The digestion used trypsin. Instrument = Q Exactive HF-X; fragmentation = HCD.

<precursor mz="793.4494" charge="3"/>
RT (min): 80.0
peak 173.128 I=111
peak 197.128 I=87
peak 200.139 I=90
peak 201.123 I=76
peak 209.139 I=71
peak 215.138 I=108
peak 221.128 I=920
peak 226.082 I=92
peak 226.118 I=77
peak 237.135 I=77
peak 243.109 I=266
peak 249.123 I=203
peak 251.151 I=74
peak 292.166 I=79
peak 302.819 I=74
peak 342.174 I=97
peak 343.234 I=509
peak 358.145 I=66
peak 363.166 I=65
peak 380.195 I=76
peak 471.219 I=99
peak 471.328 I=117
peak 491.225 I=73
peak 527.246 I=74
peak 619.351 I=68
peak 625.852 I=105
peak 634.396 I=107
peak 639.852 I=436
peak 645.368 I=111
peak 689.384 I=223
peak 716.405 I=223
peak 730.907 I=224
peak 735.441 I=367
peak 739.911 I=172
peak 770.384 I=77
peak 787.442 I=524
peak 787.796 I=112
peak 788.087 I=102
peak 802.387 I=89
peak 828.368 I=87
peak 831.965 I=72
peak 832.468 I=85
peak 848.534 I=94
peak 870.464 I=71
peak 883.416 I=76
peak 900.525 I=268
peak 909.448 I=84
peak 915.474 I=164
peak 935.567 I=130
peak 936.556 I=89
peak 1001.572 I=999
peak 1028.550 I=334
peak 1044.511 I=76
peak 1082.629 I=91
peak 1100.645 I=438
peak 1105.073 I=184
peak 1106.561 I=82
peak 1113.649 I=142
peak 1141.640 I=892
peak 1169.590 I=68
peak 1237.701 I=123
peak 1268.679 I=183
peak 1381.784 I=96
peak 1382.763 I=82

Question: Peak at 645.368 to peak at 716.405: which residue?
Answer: The step is 71.037; alanine (A) has residue mass 71.037 and matches it.

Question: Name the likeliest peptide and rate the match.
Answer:
1. SLMNRAELLLHVTIAAQAGLTR (confidence 0.99)

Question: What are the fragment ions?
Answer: 173.128 = a2, 197.128 = int(TI-H2O), 201.123 = b2, 209.139 = int(HV-CO), 215.138 = int(TI), 237.135 = int(HV), 251.151 = int(LH), 342.174 = int(AAQA), 619.351 = y12(2+), 639.852 = b11(2+), 645.368 = y6, 689.384 = b12(2+), 716.405 = y7, 730.907 = b13-H2O(2+), 739.911 = b13(2+), 787.442 = y8, 802.387 = b7, 831.965 = b15(2+), 832.468 = b15(2+) isotope, 900.525 = y9, 915.474 = b8, 1001.572 = y10, 1028.550 = b9, 1082.629 = y11-H2O, 1100.645 = y11, 1113.649 = a10, 1141.640 = b10, 1237.701 = y12

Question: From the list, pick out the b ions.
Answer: b2, b7, b8, b9, b10, b11, b12, b13 and b15.

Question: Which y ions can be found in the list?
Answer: y6, y7, y8, y9, y10, y11 and y12.

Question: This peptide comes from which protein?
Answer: HECT domain E3 ubiquitin protein ligase 4 (Hectd4, E9Q2E4), residues 1474 to 1495.